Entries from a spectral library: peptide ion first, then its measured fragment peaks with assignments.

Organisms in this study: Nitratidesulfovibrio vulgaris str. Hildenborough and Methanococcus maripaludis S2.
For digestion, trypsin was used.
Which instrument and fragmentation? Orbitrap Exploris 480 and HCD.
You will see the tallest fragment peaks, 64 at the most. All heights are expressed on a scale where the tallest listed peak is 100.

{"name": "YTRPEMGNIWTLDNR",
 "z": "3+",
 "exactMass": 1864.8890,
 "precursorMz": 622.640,
 "peaks": [[101.072, 17], [102.055, 15, "imm(E)"], [104.053, 14, "imm(M)"], [110.072, 76], [120.081, 65], [129.103, 51], [130.066, 17], [136.076, 45, "imm(Y)"], [145.098, 55], [147.113, 17], [157.134, 16], [159.092, 56, "imm(W)"], [173.093, 22], [175.120, 48, "y1"], [185.128, 16], [199.182, 16], [201.124, 50], [229.119, 22], [235.109, 15], [237.126, 16, "a2"], [288.205, 13], [289.163, 47, "y2"], [300.160, 15], [318.146, 18], [334.188, 14], [362.184, 94], [404.190, 19, "y3"], [430.243, 56], [447.273, 15], [475.271, 19], [490.302, 20], [496.267, 23], [509.765, 15], [510.273, 48], [517.274, 33, "y4"], [531.757, 14, "b9²⁺"], [605.330, 33], [613.338, 18], [613.828, 15], [618.324, 100, "y5"], [644.379, 36], [684.815, 15], [717.439, 22], [741.352, 25], [745.424, 60], [768.393, 58], [769.395, 84], [790.888, 24], [804.406, 87, "y6"], [831.477, 48], [834.414, 13], [835.372, 14, "b7"], [848.405, 79], [881.480, 30], [882.482, 72], [883.924, 26], [908.488, 32], [944.572, 18], [949.426, 86, "b8"], [1009.535, 17], [1015.609, 28], [1034.510, 33, "a9"], [1035.528, 13], [1062.504, 34, "b9"]]}
Confidence: near certain, 99%

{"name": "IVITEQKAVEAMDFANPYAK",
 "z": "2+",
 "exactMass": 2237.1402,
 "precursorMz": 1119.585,
 "peaks": [[124.457, 11], [124.513, 6], [129.103, 14, "y1-H2O"], [147.113, 6, "y1"], [185.166, 18, "a2"], [213.161, 44, "b2"], [215.140, 8, "internal-IT"], [218.151, 14, "y2"], [231.099, 6, "internal-TE"], [233.130, 9, "internal-PY-CO"], [239.151, 7], [240.134, 10], [257.162, 10, "internal-QK"], [261.125, 8, "internal-PY"], [324.131, 6], [326.173, 8], [326.245, 15, "b3"], [332.162, 14, "internal-PYA"], [359.157, 15, "internal-TEQ"], [381.215, 6, "y3"], [409.283, 9, "b4-H2O"], [425.242, 10], [427.294, 14, "b4"], [443.252, 7, "internal-VITE"], [472.243, 12, "internal-ITEQ"], [478.268, 100, "y4"], [538.326, 16, "b5-H2O"], [556.335, 14, "b5"], [571.313, 8], [592.312, 23, "y5"], [657.360, 7, "b12²⁺"], [663.350, 13, "y6"], [684.395, 16, "b6"], [714.876, 9, "b13²⁺"], [770.446, 6], [810.418, 26, "y7"], [812.493, 10, "b7"], [833.406, 6, "y15-NH3²⁺"], [865.518, 8, "b8-H2O"], [883.530, 36, "b8"], [925.446, 15, "y8"], [956.963, 13, "y17²⁺"], [957.465, 20, "y17²⁺ iso1"], [982.600, 29, "b9"], [1013.510, 14, "y18²⁺"], [1014.007, 26, "y18²⁺ iso1"], [1056.487, 17, "y9"], [1110.596, 6], [1111.080, 19], [1111.606, 25], [1112.061, 6], [1112.643, 11], [1127.524, 28, "y10"], [1182.691, 6], [1256.567, 43, "y11"], [1355.637, 30, "y12"], [1426.678, 48, "y13"], [1428.700, 20], [1429.741, 9], [1462.262, 18], [1554.775, 18, "y14"], [1682.835, 8, "y15"], [1760.917, 9], [1761.897, 11]]}
Confidence: near certain, 99%